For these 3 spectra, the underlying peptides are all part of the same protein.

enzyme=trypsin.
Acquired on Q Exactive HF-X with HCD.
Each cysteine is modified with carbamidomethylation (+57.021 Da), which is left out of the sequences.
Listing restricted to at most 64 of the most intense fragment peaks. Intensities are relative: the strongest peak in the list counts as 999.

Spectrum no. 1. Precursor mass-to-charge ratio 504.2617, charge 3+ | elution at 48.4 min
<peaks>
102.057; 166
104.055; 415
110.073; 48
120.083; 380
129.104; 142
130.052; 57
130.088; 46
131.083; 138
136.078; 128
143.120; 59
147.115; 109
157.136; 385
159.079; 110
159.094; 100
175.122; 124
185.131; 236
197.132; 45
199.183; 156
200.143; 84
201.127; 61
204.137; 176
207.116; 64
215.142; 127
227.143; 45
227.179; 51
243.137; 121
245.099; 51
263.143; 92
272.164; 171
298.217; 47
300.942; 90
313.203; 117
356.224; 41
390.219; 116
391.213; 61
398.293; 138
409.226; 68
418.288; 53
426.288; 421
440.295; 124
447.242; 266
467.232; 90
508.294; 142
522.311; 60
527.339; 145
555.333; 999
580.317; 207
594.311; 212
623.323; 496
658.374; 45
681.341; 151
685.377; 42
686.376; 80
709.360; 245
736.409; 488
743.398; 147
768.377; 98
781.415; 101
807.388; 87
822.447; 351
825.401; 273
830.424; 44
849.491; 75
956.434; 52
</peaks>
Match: RVGIEMGSSFGWGK
How sure: 99%
Fragment annotation: 102.057 = imm. E | 104.055 = imm. M | 120.083 = imm. F | 129.104 = y1-H2O | 130.088 = y1-NH3 | 147.115 = y1 | 159.094 = imm. W | 204.137 = y2 | 215.142 = IE-CO internal | 243.137 = IE internal | 313.203 = b3 | 390.219 = y3 | 398.293 = a4 | 426.288 = b4 | 447.242 = y4 | 527.339 = a5 | 555.333 = b5 | 594.311 = y5 | 681.341 = y6 | 686.376 = b6 | 743.398 = b7 | 768.377 = y7 | 807.388 = y8-H2O | 825.401 = y8 | 830.424 = b8
Probably co-isolated: SAIIDVYAR, charge 2, m/z 504.29; its peaks: 159.079 = b2 | 175.122 = y1 | 272.164 = b3 | 409.226 = y3 | 508.294 = y4 | 623.323 = y5 | 736.409 = y6 | 849.491 = y7

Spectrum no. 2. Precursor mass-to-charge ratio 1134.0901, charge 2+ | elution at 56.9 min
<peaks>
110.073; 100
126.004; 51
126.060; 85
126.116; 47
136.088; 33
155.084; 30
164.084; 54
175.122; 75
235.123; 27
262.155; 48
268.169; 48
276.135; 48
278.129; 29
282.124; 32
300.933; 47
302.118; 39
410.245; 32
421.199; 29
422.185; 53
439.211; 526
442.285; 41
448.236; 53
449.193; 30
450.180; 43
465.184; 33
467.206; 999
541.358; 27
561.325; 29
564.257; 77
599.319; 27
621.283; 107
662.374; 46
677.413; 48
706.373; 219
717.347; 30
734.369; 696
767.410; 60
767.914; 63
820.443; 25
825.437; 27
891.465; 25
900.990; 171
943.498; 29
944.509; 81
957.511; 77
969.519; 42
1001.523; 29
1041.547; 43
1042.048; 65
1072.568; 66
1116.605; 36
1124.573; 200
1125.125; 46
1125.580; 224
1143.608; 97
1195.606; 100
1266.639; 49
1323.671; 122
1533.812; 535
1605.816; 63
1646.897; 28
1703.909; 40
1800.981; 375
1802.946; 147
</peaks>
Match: ANSGHPGLPLGAAPMAYTLWSR
How sure: 99%
Fragment annotation: 110.073 = imm. H | 155.084 = PG internal | 175.122 = y1 | 235.123 = HP internal | 262.155 = y2 | 268.169 = PGL internal | 282.124 = SGH internal | 410.245 = PLGAA internal | 439.211 = a5 | 448.236 = y3 | 449.193 = b5-H2O | 450.180 = b5-NH3 | 467.206 = b5 | 561.325 = y4 | 564.257 = b6 | 621.283 = b7 | 662.374 = y5 | 706.373 = a8 | 717.347 = b8-NH3 | 734.369 = b8 | 767.410 = y14(2+) | 767.914 = y14(2+) M+1 | 825.437 = y6 | 900.990 = y17(2+) | 944.509 = b10 | 969.519 = y18(2+) | 1001.523 = b11 | 1041.547 = y20(2+) | 1042.048 = y20(2+) M+1 | 1072.568 = b12 | 1124.573 = y9 | 1125.580 = prec-NH3(2+) | 1143.608 = b13 | 1195.606 = y10 | 1266.639 = y11 | 1323.671 = y12 | 1533.812 = y14 | 1605.816 = b17 | 1646.897 = y15 | 1703.909 = y16 | 1800.981 = y17

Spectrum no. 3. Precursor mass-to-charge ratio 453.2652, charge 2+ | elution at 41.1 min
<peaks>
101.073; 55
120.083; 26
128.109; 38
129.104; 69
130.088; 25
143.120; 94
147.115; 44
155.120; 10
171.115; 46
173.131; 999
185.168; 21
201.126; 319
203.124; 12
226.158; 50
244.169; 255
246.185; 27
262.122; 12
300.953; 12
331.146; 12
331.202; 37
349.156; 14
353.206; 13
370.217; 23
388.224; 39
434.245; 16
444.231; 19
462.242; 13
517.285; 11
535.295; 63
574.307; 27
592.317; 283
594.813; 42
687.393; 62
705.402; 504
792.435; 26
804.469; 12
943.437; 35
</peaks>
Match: TVIGFGSPK
How sure: 99%
Fragment annotation: 120.083 = imm. F | 129.104 = y1-H2O | 130.088 = y1-NH3 | 143.120 = IG-CO internal | 147.115 = y1 | 171.115 = IG internal | 173.131 = a2 | 201.126 = b2 | 226.158 = y2-H2O | 244.169 = y2 | 262.122 = GFG internal | 331.202 = y3 | 349.156 = GFGS internal | 353.206 = y7(2+) | 370.217 = y4-H2O | 388.224 = y4 | 517.285 = y5-H2O | 535.295 = y5 | 574.307 = y6-H2O | 592.317 = y6 | 687.393 = y7-H2O | 705.402 = y7 | 804.469 = y8

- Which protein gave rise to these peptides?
  Transketolase (tkt, A0A1D2K664, Brochothrix thermosphacta).

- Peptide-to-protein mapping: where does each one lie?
  ANSGHPGLPLGAAPMAYTLWSR (24-45), TVIGFGSPK (247-255), RVGIEMGSSFGWGK (609-622).

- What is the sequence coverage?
  45 of 663 residues covered (7%).